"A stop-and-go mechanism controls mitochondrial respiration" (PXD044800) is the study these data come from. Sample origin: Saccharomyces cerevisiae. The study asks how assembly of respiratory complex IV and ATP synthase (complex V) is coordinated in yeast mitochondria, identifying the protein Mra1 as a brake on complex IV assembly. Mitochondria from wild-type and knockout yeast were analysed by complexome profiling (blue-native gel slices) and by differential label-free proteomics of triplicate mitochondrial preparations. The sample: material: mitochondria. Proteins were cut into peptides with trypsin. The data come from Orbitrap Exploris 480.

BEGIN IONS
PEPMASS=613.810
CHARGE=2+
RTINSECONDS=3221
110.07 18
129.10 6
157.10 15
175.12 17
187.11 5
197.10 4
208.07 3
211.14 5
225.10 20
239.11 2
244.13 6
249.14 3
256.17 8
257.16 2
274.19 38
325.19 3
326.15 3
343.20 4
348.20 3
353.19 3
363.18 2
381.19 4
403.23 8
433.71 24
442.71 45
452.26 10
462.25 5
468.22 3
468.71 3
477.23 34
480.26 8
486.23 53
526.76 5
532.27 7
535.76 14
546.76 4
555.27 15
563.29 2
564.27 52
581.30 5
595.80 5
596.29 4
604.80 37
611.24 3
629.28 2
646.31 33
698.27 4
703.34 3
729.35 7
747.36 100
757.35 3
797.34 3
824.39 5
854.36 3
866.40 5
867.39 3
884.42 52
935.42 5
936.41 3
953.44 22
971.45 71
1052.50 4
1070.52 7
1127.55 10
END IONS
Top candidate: VGVSHTNEEVR, 0.99
Mods: none | Molecular formula: C50H83N17O19 | Intensity explained: 90% | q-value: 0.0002 | Protein: Cytochrome c1, heme protein, mitochondrial (CYT1, P07143) | Residues: 116-126 | Taxon: Saccharomyces cerevisiae | Order not shown by the fragments: none
Annotated peaks:
- immonium H, 110.07
- a_2, 129.10
- b_2, 157.10
- y_1, 175.12
- internal VS, 187.11
- internal SH-CO, 197.10
- internal SH, 225.10
- internal HT, 239.11
- internal GVS, 244.13
- b_3, 256.17
- y_2-NH3, 257.16
- y_2, 274.19
- b_4-H2O, 325.19
- internal SHT, 326.15
- b_4, 343.20
- internal GVSH, 381.19
- y_3, 403.23
- y_7-H2O++, 433.71
- y_7++, 442.71
- a_5, 452.26
- b_5-H2O, 462.25
- b_9-H2O++, 468.22
- b_9-NH3++, 468.71
- b_5, 480.26
- y_8++, 486.23
- b_10++, 526.76
- y_4, 532.27
- y_9++, 535.76
- y_10-H2O++, 555.27
- b_6-H2O, 563.29
- y_10++, 564.27
- b_6, 581.30
- precursor-H2O++, 604.80
- y_5, 646.31
- y_6-H2O, 729.35
- y_6, 747.36
- b_8, 824.39
- y_7-H2O, 866.40
- y_7, 884.42
- b_9-H2O, 935.42
- b_9-NH3, 936.41
- b_9, 953.44
- y_8, 971.45
- b_10, 1052.50
- y_9, 1070.52
- y_10, 1127.55